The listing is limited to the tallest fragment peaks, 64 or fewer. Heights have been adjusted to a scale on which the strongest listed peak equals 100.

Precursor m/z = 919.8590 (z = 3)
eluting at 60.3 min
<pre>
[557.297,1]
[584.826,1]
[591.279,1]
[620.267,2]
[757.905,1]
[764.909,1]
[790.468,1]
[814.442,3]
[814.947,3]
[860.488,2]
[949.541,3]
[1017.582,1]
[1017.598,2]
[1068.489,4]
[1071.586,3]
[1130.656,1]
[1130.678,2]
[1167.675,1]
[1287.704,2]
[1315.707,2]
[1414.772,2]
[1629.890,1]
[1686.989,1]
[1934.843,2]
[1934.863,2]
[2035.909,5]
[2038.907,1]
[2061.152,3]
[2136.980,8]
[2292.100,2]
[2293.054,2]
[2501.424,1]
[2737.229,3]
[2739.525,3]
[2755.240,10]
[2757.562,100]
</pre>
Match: KEVINLYPNPFVNVINITDISKVK - fairly high, 90%
Precursor mass error: +2.7 ppm
Matched intensity: 71%
Protein: T9SS C-terminal target domain-containing protein (D1632_13480, A0A3M7L7M7)
Taxon: Chryseobacterium nematophagum
Stretches of unproven order: K1-L6, P8-N9, N16-I17, T18-K24
Identified fragments:
y(7): 790.468
y(9): 1017.598
y(10): 1130.678
y(15): 1686.989
y(17)²⁺: 949.541
y(18): 2061.152
b(7): 860.488
b(9): 1071.586
b(10)²⁺: 584.826
b(11): 1315.707
b(12): 1414.772
b(13)²⁺: 764.909
b(14)²⁺: 814.442
a(11): 1287.704
precursor: 2757.562
b(14)²⁺ M+1: 814.947

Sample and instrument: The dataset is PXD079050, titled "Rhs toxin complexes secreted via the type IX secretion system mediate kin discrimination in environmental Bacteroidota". Sample source (organism): Chryseobacterium nematophagum. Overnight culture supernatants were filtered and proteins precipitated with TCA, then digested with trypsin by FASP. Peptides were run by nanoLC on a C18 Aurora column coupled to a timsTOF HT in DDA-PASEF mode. Experimental condition: material: culture supernatant (secreted proteins); genotype: wild type; time: overnight culture; extract: TCA precipitation. The peptides result from digestion with trypsin. The measurements were made on timsTOF HT.